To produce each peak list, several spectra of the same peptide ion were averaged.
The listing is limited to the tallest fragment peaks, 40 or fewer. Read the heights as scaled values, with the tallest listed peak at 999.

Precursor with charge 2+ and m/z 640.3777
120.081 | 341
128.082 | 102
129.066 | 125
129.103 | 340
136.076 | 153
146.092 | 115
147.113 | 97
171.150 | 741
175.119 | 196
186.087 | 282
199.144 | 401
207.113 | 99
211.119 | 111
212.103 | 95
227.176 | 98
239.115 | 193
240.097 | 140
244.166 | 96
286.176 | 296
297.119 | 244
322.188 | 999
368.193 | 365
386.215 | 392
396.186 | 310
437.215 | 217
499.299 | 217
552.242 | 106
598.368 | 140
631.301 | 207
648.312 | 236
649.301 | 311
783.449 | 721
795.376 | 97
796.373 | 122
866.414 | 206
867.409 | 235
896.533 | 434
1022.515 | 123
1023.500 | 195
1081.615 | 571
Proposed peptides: {"VVGQLGQVLGPRG": "secure, 99%"}
Mods: none | Molecular formula: C56H98N18O16 | Calculated monoisotopic mass: 1278.7408 Da | Explained intensity: 35% | Bond coverage: 6 of 12 | From protein: Large ribosomal subunit protein uL1 (rplA, P0A7L0) | Protein positions: 123-135 | Residues the ladder does not order: G3-Q4, G6-Q7, G10-G13
What each peak is: y4 at 386.215; y5 at 499.299; y6 at 598.368; y8 at 783.449; y9 at 896.533; y11 at 1081.615; b2 at 199.144; a2 at 171.150

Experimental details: Species sampled: Escherichia coli. Peptides were fragmented with HCD.